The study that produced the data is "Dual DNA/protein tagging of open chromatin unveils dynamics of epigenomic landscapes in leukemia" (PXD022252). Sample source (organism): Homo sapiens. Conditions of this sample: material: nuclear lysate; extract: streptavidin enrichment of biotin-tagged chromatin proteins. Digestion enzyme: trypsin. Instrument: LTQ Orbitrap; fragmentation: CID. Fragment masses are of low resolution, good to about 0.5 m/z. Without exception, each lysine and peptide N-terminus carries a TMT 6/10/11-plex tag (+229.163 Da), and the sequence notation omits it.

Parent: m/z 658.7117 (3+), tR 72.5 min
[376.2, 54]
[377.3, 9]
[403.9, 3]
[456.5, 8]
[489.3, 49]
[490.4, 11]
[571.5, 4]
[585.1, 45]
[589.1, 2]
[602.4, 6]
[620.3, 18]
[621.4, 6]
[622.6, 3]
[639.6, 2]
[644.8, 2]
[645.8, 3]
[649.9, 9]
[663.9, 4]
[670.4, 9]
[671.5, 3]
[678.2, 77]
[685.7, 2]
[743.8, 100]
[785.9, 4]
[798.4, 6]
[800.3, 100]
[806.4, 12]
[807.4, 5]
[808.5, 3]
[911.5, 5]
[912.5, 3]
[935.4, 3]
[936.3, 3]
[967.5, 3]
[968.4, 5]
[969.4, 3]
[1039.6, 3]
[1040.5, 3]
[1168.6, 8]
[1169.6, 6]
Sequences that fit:
  NQVVQLQEWMIK (secure, 99%)
Elemental formula: C84[13C]8H150N20[15N]2O23S | Explained intensity: 90% | Bonds covered: 8 of 11 | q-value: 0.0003 | Protein match: Mis18-binding protein 1 (MIS18BP1, Q6P0N0) | Protein positions: 380-391 | Organism: Homo sapiens | Order not fixed by the main ion series: N1-V4
Identified fragments: 743.8 b10^2+ | 800.3 b11^2+ | 678.2 b9^2+ | 376.2 y1 | 489.3 y2 | 585.1 b8^2+ | 620.3 y3 | 806.4 y4 | 490.4 y2 iso1 | 670.4 b4 | 377.3 y1 iso1 | 1168.6 b8 | 456.5 b6^2+ | 602.4 y3-18 | 621.4 y3 iso1 | 798.4 b5 | 1169.6 b8 iso1 | 911.5 b6 | 807.4 y4 iso1 | 1039.6 b7 | 935.4 y5 | 912.5 b6 iso1 | 671.5 b4 iso1